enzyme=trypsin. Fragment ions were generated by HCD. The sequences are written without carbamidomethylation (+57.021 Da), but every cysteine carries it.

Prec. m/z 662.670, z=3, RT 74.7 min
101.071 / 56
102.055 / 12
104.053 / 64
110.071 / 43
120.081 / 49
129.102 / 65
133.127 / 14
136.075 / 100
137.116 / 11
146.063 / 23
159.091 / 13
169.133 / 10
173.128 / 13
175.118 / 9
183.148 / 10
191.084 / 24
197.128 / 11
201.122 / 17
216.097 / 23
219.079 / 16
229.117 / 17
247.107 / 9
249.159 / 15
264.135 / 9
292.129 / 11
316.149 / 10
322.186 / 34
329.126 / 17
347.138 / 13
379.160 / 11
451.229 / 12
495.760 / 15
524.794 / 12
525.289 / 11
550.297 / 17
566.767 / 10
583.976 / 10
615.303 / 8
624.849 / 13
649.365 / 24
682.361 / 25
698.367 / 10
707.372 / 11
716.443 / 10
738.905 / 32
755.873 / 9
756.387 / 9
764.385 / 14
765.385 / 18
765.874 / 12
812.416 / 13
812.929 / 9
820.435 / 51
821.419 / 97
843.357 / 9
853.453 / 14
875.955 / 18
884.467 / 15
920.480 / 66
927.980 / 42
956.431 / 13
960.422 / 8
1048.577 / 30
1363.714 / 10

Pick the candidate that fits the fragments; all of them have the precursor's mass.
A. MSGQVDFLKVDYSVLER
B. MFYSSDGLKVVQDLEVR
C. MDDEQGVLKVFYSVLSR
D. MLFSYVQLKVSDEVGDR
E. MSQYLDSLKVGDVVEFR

E, sequence MSQYLDSLKVGDVVEFR.

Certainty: very high, 99%
Matched peaks: 136.075 [imm. Y]; 821.419 [y7]; 920.480 [y8]; 104.053 [imm. M]; 101.071 [imm. Q]; 820.435 [y14²⁺]; 120.081 [imm. F]; 927.980 [y16²⁺]; 322.186 [y2]; 738.905 [y13²⁺]; 1048.577 [y9]; 682.361 [y12²⁺]; 191.084 [a2]; 649.365 [y5]; 216.097 [internal SQ]; 875.955 [y15-NH3²⁺]; 201.122 [internal SL]; 229.117 [internal LD]; 329.126 [b3-H2O]; 550.297 [y4]; 219.079 [b2]; 884.467 [y15²⁺]; 764.385 [y6]; 624.849 [y11²⁺]; 173.128 [internal SL-CO]; 347.138 [b3]; 451.229 [y3]; 524.794 [y9²⁺]; 102.055 [imm. E]; 292.129 [internal QY]; 379.160 [internal SQY]; 316.149 [internal LDS]; 1363.714 [y12]; 175.118 [y1]; 264.135 [internal QY-CO]